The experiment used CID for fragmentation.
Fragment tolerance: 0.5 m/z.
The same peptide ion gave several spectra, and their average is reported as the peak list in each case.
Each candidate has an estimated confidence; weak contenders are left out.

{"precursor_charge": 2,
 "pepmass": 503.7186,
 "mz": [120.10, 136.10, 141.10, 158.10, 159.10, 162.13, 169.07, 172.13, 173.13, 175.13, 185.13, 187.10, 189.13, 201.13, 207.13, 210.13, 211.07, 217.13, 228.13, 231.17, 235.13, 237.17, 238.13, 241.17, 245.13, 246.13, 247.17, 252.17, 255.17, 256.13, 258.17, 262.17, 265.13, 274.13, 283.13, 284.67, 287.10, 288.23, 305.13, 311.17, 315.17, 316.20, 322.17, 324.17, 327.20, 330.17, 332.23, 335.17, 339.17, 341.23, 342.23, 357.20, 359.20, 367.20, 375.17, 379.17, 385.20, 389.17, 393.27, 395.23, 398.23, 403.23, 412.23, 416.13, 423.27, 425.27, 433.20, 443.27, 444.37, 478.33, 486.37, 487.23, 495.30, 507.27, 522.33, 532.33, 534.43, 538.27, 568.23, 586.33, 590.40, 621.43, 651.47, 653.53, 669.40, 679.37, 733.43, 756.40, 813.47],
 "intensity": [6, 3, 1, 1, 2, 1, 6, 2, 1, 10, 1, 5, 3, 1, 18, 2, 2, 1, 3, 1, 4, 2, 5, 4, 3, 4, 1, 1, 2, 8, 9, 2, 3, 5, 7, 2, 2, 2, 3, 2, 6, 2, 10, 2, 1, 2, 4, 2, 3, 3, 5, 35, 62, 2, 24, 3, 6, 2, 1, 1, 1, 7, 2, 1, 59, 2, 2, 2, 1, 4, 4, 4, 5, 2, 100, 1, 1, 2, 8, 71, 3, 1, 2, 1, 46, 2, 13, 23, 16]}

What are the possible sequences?
EGSFYTM[+15.9949]R
Probability: 0.99

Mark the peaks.
120.10 Imm-F; 136.10 Imm-Y; 169.07 b2-18; 175.13 y1; 187.10 b2; 246.13 a3; 256.13 b3-18; 274.13 b3; 305.13 y2-17; 322.17 y2; 367.20 y5^2+; 403.23 b4-18; 423.27 y3; 568.23 y4-18; 586.33 y4; 733.43 y5

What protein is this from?
UDP-glucuronosyltransferase 1A1 (Ugt1a1, Q64550), residues 72 to 79.

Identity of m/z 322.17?
m/z 322.17 is identified as y2, representing the last 2 residues (MR), charge 1+.

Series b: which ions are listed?
b2 and b3.

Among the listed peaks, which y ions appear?
y1, y2, y3, y4 and y5.